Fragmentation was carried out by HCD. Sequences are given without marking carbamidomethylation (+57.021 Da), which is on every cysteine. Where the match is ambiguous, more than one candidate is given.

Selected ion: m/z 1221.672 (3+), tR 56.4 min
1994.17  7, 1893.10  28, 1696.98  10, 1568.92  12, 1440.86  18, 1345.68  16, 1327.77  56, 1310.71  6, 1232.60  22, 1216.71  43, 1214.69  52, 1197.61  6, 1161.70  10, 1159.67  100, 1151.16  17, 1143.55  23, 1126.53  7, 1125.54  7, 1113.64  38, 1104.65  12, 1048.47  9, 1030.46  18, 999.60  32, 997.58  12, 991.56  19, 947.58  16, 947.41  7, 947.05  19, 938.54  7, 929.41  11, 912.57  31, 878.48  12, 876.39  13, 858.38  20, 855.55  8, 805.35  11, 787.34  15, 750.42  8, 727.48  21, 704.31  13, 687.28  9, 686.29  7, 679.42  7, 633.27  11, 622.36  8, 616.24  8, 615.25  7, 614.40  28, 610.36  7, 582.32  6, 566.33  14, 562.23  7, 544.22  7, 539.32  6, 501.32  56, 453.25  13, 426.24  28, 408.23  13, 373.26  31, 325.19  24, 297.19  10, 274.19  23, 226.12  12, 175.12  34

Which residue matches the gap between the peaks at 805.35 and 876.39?
The spacing comes out at 71.04. That corresponds to alanine (A), residue mass 71.04.

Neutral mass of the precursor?
3661.994 Da, where the mass equals 3 times (m/z − 1.00728).

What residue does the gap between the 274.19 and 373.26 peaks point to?
The step is 99.07; valine (V) has residue mass 99.07 and matches it.

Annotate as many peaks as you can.
y_1 at 175.12 | internal PAG at 226.12 | y_2 at 274.19 | internal PVQ at 325.19 | y_3 at 373.26 | internal TPVQ at 426.24 | internal PVQQ at 453.25 | y_4 at 501.32 | b_6-H2O at 544.22 | b_6 at 562.23 | internal PVQQI at 566.33 | y_5 at 614.40 | b_7-H2O at 615.25 | b_7-NH3 at 616.24 | b_7 at 633.27 | internal PVQQIL at 679.42 | b_8-H2O at 686.29 | b_8-NH3 at 687.28 | b_8 at 704.31 | y_6 at 727.48 | b_9-H2O at 787.34 | b_9 at 805.35 | y_7 at 855.55 | b_10-H2O at 858.38 | b_10 at 876.39 | y_8 at 912.57 | b_11-H2O at 929.41 | y_17-NH3 2+ at 938.54 | y_17 2+ at 947.05 | y_18 2+ at 997.58 | y_9 at 999.60 | b_12-H2O at 1030.46 | b_12 at 1048.47 | y_10 at 1113.64 | b_13-H2O at 1143.55 | y_22-NH3 2+ at 1151.16 | y_22 2+ at 1159.67 | y_11 at 1214.69 | b_14 at 1232.60 | y_12 at 1327.77 | b_15 at 1345.68 | y_13 at 1440.86 | y_14 at 1568.92 | y_15 at 1696.98 | y_17 at 1893.10

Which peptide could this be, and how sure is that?
ASNMSAAATAATLALPAGVTPVQQILTNSGQLLQVVR (99%)

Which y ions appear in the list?
y1, y2, y3, y4, y5, y6, y7, y8, y9, y10, y11, y12, y13, y14, y15, y17, y18 and y22.